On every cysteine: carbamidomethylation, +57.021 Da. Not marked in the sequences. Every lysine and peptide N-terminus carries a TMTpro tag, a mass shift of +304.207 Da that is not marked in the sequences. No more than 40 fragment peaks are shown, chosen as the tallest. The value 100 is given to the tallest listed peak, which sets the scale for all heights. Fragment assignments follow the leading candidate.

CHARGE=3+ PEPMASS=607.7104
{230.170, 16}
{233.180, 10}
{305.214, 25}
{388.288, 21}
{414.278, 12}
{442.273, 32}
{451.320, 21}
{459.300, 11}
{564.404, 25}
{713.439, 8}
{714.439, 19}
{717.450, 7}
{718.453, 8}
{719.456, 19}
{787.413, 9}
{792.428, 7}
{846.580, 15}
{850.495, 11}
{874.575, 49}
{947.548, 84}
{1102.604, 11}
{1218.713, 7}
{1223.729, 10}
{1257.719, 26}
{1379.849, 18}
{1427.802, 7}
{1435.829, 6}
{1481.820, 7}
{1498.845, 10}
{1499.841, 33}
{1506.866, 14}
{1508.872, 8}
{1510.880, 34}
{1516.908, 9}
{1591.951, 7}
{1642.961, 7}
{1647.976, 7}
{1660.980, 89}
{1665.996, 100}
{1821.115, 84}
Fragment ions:
  451.320 y(1)+ +K
  564.404 y(2)+ +I
  850.495 y(6)+
  947.548 y(7)+ +P
  1379.849 y(8)+ +K
  442.273 b(1)+ +H
  874.575 b(2)+ +K
  1257.719 b(7)+
  414.278 a(1)+
  846.580 a(2)+
  1821.115 p+
  305.214 tag ion
Ranking:
#1 HKPGGGDIK | high
Formula: C63[13C]21H140N16[15N]6O21; Calculated mass: 1820.1090 Da; Error: +0.2 ppm; Share of listed intensity explained: 45%; Bond coverage: 5 of 8; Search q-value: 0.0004

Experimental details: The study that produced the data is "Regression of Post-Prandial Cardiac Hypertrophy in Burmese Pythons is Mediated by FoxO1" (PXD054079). The sample was obtained from Python bivittatus. Sample conditions: material: heart ventricle tissue; mixed: pooled feeding timepoints (TMT multiplex). Digest: trypsin. Instrument for these spectra: Q Exactive HF-X. Where isotope peaks gave a fragment's charge, it was converted to its singly charged m/z.